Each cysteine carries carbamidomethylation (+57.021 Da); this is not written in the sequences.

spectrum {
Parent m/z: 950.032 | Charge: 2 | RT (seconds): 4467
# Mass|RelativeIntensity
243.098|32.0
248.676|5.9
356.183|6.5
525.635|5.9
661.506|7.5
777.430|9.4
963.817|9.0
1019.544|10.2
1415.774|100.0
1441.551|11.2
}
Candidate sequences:
* (+42.01)-AELKPVTVLEPGYAITR	probable, 90%
Mods: acetylation on the N-terminus
Molecular formula: C87H143N21O26
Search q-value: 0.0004
Protein: Protein kinase domain-containing protein (GSPATT00013825001, A0D5S8)
Precursor neutral mass: 1898.049 Da
Order not fixed by the main ion series: A1-E2, P5-V8, L9-E10, P11-R17
Fragment ions: b(2) (243.098) | b(3) (356.183) | y(7) (777.430) | y(9) (1019.544) | y(13) (1415.774)

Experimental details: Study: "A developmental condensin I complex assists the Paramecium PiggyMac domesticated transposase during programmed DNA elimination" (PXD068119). Organism: Paramecium tetraurelia. The digesting enzyme was trypsin. Spectra were acquired on timsTOF Pro 2.